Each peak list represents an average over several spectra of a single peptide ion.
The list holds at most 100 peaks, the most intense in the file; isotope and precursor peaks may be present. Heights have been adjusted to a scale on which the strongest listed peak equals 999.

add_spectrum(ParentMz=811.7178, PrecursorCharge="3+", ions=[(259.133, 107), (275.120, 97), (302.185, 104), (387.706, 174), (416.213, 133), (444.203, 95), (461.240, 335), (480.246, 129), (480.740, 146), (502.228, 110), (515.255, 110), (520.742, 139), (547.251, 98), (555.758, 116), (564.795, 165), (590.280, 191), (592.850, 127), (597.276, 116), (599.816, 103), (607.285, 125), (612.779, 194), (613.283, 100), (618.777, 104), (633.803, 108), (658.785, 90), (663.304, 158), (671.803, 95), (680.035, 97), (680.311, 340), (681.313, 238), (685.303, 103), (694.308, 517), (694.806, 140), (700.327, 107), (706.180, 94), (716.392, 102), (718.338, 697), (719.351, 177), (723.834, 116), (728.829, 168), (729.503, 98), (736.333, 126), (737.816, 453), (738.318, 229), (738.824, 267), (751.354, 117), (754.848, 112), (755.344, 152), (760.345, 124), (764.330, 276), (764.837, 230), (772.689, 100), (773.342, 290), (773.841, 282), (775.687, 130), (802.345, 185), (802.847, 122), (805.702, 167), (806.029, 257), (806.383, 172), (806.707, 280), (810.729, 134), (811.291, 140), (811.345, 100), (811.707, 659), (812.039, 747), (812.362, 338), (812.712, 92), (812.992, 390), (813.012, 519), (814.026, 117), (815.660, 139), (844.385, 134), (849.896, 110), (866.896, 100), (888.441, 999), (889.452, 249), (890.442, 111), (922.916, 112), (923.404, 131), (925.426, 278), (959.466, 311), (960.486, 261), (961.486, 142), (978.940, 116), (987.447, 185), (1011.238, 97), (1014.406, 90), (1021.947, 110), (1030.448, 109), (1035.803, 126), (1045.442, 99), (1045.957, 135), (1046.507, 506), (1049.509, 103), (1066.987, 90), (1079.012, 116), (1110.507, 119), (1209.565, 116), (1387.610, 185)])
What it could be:
* SLDTHGTGGVGGAGGYSAGLQESAAGR: 99%
Molecular formula: C99H157N33O39
Calculated mass: 2432.1316 Da
Share of listed intensity explained: 59%
Cleavages seen: 12 of 26
Assigned peaks:
461.240  y5
590.280  y6 +E
718.338  y7 +Q
416.213  y8++ +L
888.441  y9 +G
959.466  y10 +A
480.246  y10++
1046.507  y11 +S
1209.565  y12 +Y
633.803  y13++ +G
754.848  y17++
925.426  b10
1110.507  b13 +GGA
555.758  b13++
612.779  b15++ +GG
1387.610  b16 +Y
694.308  b16++
737.816  b17++ +S
773.342  b18++ +A
1030.448  b23++
700.327  y7-H2O
515.255  y11-NH3++
685.303  b16-H2O++
728.829  b17-H2O++
764.330  b18-H2O++
1021.947  b23-NH3++
805.702  precursor-H2O+++
811.707  precursor+++
480.740  y10++ M+1
613.283  b15++ M+1
694.806  b16++ M+1
719.351  y7 M+1
738.318  b17++ M+1
738.824  b17++ M+2
755.344  y17++ M+1
764.837  b18-H2O++ M+1
773.841  b18++ M+1
806.029  precursor-H2O+++ M+1
812.039  precursor+++ M+1
812.362  precursor+++ M+2
889.452  y9 M+1
890.442  y9 M+2
960.486  y10 M+1
961.486  y10 M+2

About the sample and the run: Sampled organism(s): Zea mays. Fragmented using CID.